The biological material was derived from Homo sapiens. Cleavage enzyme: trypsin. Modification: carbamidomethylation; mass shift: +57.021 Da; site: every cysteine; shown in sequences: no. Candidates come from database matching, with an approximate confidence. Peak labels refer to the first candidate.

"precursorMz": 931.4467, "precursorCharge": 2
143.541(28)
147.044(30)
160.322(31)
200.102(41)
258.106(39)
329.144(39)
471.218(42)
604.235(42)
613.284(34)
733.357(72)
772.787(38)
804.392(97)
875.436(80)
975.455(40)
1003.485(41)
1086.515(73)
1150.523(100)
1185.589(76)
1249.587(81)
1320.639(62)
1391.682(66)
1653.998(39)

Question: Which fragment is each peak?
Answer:
200.10 → b2+
258.11 → internal QE
329.14 → b3+
471.22 → b5+
613.28 → b7+
733.36 → y7+
804.39 → y8+
875.44 → y9+
1003.49 → y10+
1150.52 → y11+
1185.59 → y12-CH4SO+
1249.59 → y12+
1320.64 → y13+
1391.68 → y14+

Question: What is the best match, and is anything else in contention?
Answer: AQEAAAAVM(+15.99)QAAANSAQSR 99%

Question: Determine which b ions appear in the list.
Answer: b2, b3, b5 and b7.

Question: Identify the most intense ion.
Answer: For m/z 1150.523, the assignment is y11+: the last 11 residues (MQAAANSAQSR), charge 1+.